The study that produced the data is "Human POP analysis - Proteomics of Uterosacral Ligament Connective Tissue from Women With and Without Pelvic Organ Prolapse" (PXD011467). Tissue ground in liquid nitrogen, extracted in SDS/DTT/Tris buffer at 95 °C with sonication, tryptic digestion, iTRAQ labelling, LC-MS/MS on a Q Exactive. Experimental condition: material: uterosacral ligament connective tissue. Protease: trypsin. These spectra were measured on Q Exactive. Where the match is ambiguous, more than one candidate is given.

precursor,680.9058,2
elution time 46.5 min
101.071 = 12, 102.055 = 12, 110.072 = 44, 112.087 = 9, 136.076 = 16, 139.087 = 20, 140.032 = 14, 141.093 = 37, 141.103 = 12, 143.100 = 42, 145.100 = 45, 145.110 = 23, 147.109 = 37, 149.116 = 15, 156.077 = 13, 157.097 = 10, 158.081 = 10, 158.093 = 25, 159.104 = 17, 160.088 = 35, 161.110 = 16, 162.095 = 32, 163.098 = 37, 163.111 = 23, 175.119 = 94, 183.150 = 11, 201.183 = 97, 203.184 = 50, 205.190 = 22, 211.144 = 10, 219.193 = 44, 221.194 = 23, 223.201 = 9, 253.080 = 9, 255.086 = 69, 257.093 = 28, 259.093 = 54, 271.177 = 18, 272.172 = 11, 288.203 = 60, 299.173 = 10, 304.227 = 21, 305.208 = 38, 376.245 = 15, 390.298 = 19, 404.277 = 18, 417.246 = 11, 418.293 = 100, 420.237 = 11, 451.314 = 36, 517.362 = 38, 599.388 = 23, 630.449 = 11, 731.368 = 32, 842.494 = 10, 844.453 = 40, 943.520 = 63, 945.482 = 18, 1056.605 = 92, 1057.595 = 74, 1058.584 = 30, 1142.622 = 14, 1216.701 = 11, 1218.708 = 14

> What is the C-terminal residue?
Arginine (R).

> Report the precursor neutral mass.
First m/z − 1.00728, then × 2: 1359.797 Da.

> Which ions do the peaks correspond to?
b1+ = 418.293; y1+ = 175.119; y8+ = 943.520; y2+ = 288.203; y7+ = 844.453; b2+ = 517.362; y6+ = 731.368; y1-NH3+ = 158.093; a1+ = 390.298; y2-NH3+ = 271.177; immonium E = 102.055; immonium Q = 101.071; b3+ = 630.449; y3+ = 417.246; internal-LGQ = 299.173; immonium R-NH3 = 112.087

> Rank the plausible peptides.
(itraq8)-LVLGQEELR
Reliability: 99%
Not ruled out: n/a